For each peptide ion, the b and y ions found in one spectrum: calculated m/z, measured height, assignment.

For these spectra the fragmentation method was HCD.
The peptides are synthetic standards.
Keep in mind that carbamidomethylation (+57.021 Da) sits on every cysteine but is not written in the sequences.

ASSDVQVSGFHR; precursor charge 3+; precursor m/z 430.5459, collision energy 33
156.593:2 = y2++
159.076:19 = b2+
175.119:23 = y1+
230.127:2 = y3++
258.638:3 = y4++
302.154:4 = y5++
312.178:11 = y2+
351.688:2 = y6++
415.717:2 = y7++
459.246:6 = y3+
460.204:4 = b5+
465.251:4 = y8++
516.268:32 = y4+
566.281:2 = y10++
588.262:2 = b6+
603.300:100 = y5+
702.368:61 = y6+
830.427:34 = y7+
929.495:5 = y8+
1044.522:2 = y9+

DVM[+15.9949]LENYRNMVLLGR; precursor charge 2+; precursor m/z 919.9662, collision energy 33
175.119:58 = y1+
215.103:15 = b2+
232.140:21 = y2+
345.224:21 = y3+
362.138:39 = b3+
458.309:45 = y4+
557.377:15 = y5+
561.316:24 = y9++
618.338:100 = y10++
739.401:33 = y12++
802.460:33 = y7+
862.453:45 = y14++

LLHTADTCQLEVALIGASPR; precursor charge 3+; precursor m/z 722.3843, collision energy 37
175.119:11 = y1+
227.175:5 = b2+
244.135:1 = y5++
272.172:14 = y2+
326.177:2 = b6++
359.204:11 = y3+
364.234:11 = b3+
376.701:4 = b7++
430.241:15 = y4+
456.716:8 = b8++
487.262:100 = y5+
520.745:18 = b9++
536.319:5 = b5+
577.287:12 = b10++
600.346:61 = y6+
641.808:12 = b11++
651.346:15 = b6+
691.343:2 = b12++
713.430:41 = y7+
752.394:14 = b7+
784.468:50 = y8+
883.536:30 = y9+
912.424:10 = b8+
1012.579:25 = y10+
1040.483:28 = b9+
1125.663:6 = y11+
1153.567:9 = b10+
1282.610:13 = b11+
1452.715:4 = b13+